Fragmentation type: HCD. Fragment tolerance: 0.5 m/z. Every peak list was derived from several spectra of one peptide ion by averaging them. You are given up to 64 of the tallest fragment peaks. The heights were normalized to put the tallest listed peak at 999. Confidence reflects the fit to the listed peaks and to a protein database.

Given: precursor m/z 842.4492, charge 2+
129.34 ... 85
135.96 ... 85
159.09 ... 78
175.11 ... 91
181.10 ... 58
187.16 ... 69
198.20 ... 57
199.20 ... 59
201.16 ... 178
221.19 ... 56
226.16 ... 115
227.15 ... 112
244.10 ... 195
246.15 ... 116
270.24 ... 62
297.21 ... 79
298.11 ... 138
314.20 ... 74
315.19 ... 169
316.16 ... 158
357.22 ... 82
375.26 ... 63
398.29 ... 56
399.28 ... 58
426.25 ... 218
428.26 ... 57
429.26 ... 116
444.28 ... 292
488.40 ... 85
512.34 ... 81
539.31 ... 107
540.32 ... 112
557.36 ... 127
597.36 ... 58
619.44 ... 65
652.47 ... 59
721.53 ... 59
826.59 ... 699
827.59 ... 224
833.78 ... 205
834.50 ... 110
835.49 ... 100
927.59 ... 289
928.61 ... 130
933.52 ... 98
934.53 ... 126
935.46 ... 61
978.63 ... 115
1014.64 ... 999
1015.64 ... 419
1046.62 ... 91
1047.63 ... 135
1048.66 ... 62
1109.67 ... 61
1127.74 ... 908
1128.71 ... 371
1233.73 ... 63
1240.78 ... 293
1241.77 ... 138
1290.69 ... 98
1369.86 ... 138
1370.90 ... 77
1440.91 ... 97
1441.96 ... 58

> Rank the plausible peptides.
QDAEILSTPQILEAR
Conf.: very strong, 99%
Not ruled out: n/a

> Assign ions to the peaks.
1014.64 y9, 1127.74 y10, 826.59 y7, 1015.64 y9 M+1, 1128.71 y10 M+1, 1240.78 y11, 444.28 b4, 927.59 y8, 827.59 y7 M+1, 426.25 b4-H2O, 833.78 prec-H2O^2+, 244.10 b2, 315.19 b3, 1241.77 y11 M+1, 298.11 b3-NH3, 1369.86 y12, 928.61 y8 M+1, 557.36 b5, 246.15 y2, 226.16 b2-H2O, 540.32 b5-NH3, 539.31 b5-H2O, 1440.91 y13, 175.11 y1, 488.40 y4, 357.22 y3-H2O, 297.21 b3-H2O, 1370.90 y12 M+1, 375.26 y3, 1109.67 y10-H2O, 652.47 b6-H2O, 1441.96 y13 M+1

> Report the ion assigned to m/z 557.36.
m/z 557.36 is due to b5, that is, the first 5 residues (QDAEI), charge 1+.

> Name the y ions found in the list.
y1, y2, y3, y4, y7, y8, y9, y10, y11, y12 and y13.

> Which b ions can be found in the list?
b2, b3, b4 and b5.